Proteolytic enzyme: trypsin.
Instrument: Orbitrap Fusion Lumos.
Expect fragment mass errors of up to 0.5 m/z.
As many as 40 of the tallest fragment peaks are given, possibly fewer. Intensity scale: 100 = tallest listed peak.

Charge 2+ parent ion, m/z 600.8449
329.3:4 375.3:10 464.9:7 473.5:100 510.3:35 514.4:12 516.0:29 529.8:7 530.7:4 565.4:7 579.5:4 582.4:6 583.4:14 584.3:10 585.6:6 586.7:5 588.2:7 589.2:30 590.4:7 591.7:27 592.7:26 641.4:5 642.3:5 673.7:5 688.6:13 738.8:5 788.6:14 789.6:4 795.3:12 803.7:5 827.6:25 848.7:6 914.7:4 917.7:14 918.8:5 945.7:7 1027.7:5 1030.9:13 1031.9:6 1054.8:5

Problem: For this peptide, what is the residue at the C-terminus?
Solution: Lysine (K)

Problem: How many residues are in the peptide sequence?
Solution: It has 12 residues.

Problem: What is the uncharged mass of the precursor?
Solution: Applying (m/z − 1.00728) × 2 yields 1199.675 Da.

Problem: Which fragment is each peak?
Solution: 510.3 [b5-H2O], 516.0 [y10(2+)], 529.8 [y5], 585.6 [b6], 673.7 [y7], 788.6 [y8], 789.6 [y8 M+1], 917.7 [y9], 918.8 [y9 M+1], 1030.9 [y10], 1031.9 [y10 M+1], 1054.8 [b11]

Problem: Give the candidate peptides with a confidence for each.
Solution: AVLEDGSIVAVK
Match probability: 0.99

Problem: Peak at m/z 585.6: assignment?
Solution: The ion b6 accounts for m/z 585.6: the first 6 residues (AVLEDG), charge 1+.

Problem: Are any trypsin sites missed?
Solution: The peptide contains none.

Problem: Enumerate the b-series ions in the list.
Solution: b6 and b11.